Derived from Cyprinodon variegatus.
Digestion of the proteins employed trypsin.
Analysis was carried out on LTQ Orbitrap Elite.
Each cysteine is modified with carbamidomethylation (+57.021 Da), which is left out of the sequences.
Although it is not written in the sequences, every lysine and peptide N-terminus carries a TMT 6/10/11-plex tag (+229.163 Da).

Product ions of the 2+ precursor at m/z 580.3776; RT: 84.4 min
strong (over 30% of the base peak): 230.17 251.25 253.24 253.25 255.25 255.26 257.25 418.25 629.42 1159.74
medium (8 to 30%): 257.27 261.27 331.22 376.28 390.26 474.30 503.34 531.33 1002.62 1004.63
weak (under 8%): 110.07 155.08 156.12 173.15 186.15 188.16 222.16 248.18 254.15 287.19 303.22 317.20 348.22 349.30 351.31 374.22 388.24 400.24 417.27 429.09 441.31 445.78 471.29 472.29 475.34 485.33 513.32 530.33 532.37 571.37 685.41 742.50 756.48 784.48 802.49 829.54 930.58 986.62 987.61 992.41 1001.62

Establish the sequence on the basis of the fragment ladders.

The uncharged mass of the precursor at m/z 580.3776 (2+) is 1158.741 Da.

y series, read from the C-terminus, starting from water plus a proton (19.018):
y1 376.28: +357.26 = K(+229.16)
y2 475.34: +99.06 = V
y3 532.37: +57.03 = G
y4 629.42: +97.05 = P
y5 742.50: +113.08 = L/I
y6 829.54: +87.04 = S
From the final y ion to the whole peptide (MH+): 330.21 = T with the terminal +229.16

The b-ion series, read from the N-terminus, with a start of 1.007 (one proton):
b1 331.22: +330.21 = T with the terminal +229.16
b2 418.25: +87.03 = S
b3 531.33: +113.08 = L/I
b5 685.41: +154.08 = possibly G + P (order not shown)
b6 784.48: +99.07 = V
From the last b ion to the whole peptide (MH+, less water): 357.26 = K(+229.16)

So the match is TSLPGVK, and its mass works out to 1158.738 Da. Caveat: nothing in these steps tells L from I.

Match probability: 99%
Ion assignments: 376.28 y1 +K | 475.34 y2 +V | 532.37 y3 +G | 629.42 y4 +P | 742.50 y5 +L | 829.54 y6 +S | 331.22 b1 +T | 418.25 b2 +S | 531.33 b3 +L | 685.41 b5 +PG | 784.48 b6 +V | 400.24 b2-H2O | 513.32 b3-H2O | 303.22 a1 | 390.26 a2 | 503.34 a3 | 756.48 a6 | 571.37 prec-H2O++ | 1159.74 prec | 254.15 int(PGV) | 230.17 intact tag